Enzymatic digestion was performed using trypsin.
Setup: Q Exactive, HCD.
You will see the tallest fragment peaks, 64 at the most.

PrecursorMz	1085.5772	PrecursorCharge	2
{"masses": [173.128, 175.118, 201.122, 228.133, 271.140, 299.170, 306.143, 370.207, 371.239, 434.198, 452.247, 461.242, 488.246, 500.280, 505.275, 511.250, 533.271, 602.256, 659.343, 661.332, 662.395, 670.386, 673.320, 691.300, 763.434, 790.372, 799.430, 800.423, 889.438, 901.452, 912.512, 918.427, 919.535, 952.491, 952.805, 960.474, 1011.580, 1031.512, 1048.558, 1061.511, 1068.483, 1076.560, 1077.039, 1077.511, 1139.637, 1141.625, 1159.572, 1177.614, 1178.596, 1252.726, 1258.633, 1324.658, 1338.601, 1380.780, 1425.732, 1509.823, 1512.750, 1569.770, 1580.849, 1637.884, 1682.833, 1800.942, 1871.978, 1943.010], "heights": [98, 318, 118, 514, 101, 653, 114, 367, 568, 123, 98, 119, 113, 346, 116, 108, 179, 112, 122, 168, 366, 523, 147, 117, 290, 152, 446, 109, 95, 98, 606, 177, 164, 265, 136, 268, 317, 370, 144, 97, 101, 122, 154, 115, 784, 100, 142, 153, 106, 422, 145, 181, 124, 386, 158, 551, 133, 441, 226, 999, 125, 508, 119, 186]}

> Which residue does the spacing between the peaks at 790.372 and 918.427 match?
Observed 128.055, residue mass 128.059, matched to glutamine (Q).

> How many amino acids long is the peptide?
Number of residues: 20.

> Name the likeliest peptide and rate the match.
VQAAYGAEQIQVLEGLEPVR
Assignment confidence: firm

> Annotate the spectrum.
175.118	y1+
228.133	b2+
271.140	int QAA
299.170	b3+
306.143	int AAY
370.207	b4+
371.239	y3+
500.280	y4+
505.275	a5+
533.271	b5+
661.332	b7+
670.386	y6+
790.372	b8+
799.430	y7+
912.512	y8+
918.427	b9+
1011.580	y9+
1031.512	b10+
1076.560	parent-H2O++
1139.637	y10+
1159.572	b11+
1252.726	y11+
1258.633	b12+
1380.780	y12+
1509.823	y13+
1580.849	y14+
1637.884	y15+
1800.942	y16+
1871.978	y17+
1943.010	y18+

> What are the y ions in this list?
y1, y3, y4, y6, y7, y8, y9, y10, y11, y12, y13, y14, y15, y16, y17 and y18.